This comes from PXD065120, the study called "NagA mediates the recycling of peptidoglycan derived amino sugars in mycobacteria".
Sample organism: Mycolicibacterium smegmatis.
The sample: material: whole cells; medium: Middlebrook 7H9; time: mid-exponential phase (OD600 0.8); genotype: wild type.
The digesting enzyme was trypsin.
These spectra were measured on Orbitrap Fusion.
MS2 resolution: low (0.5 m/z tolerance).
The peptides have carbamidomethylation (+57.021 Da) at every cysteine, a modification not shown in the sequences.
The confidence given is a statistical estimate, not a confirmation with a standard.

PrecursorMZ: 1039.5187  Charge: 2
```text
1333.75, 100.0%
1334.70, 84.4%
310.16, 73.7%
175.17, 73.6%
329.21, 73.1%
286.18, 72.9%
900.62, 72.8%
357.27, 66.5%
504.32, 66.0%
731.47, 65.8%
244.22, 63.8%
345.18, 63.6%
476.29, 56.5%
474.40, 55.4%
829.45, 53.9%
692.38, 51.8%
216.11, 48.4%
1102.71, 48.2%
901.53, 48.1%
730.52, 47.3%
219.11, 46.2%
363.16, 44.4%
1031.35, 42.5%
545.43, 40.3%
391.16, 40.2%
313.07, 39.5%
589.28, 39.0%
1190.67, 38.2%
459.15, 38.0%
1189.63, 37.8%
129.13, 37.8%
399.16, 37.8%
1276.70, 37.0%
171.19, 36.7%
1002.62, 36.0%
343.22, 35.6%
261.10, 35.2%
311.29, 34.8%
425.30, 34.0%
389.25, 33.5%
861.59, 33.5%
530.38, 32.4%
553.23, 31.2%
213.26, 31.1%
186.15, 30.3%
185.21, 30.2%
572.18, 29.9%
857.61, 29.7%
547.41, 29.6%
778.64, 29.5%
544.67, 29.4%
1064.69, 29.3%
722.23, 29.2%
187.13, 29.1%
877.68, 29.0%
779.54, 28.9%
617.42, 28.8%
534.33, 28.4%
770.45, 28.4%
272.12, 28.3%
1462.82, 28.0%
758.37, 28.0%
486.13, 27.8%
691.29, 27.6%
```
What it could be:
  LGDAFLGAGSSTTAHFAEAVR [0.99]
Elemental formula: C91H140N26O30
Precursor error: -0.0 ppm
Cleavages seen: 16 of 20
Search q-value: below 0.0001
Neutral mass: 2077.023 Da
Peak annotations:
- 1333.75: y13
- 1334.70: y13+i
- 175.17: y1
- 329.21: a4
- 286.18: b3
- 900.62: y8
- 357.27: b4
- 504.32: b5
- 731.47: y15^2
- 345.18: y3
- 476.29: a5
- 474.40: y4
- 829.45: y7
- 692.38: y6
- 1102.71: y10
- 901.53: y8+i
- 545.43: y5
- 1189.63: y11
- 1276.70: y12
- 171.19: b2
- 861.59: y17^2
- 617.42: b6